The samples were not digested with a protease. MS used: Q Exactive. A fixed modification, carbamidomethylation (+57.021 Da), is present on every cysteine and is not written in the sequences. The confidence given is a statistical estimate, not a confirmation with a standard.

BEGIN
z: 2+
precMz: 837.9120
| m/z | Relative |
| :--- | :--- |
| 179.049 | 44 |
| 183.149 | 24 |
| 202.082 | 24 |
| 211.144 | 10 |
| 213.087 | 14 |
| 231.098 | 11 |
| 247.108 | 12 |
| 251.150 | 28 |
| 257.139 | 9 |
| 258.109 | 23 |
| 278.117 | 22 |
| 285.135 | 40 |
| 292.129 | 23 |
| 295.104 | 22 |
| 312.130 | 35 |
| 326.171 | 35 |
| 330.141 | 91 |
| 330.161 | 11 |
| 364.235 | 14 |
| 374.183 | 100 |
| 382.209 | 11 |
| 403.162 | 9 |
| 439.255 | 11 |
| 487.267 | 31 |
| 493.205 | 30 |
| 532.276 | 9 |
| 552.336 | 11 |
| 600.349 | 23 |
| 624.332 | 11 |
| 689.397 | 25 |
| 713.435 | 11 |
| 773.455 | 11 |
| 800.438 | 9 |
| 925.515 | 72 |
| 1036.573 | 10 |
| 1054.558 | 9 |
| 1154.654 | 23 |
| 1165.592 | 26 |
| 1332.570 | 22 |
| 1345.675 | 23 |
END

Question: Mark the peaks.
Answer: 374.183 -> y3 +HFA; 487.267 -> y4 +I; 600.349 -> y5 +I; 713.435 -> y6 +I; 925.515 -> y8 +PD; 1054.558 -> y9 +E; 1345.675 -> y11 +YQ; 202.082 -> b2 +NS; 330.141 -> b3 +Q; 493.205 -> b4 +Y; 1165.592 -> y10-NH3; 312.130 -> b3-H2O; 213.087 -> internal PD; 251.150 -> internal IH; 257.139 -> internal HF-CO; 258.109 -> internal QE; 285.135 -> internal HF; 292.129 -> internal QY; 326.171 -> internal PDI; 364.235 -> internal IIH; 439.255 -> internal PDII; 552.336 -> internal PDIII; 689.397 -> internal PDIIIH

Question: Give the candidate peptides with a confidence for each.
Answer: NSQYQEPDIIIHFA
Chance of being right: 0.99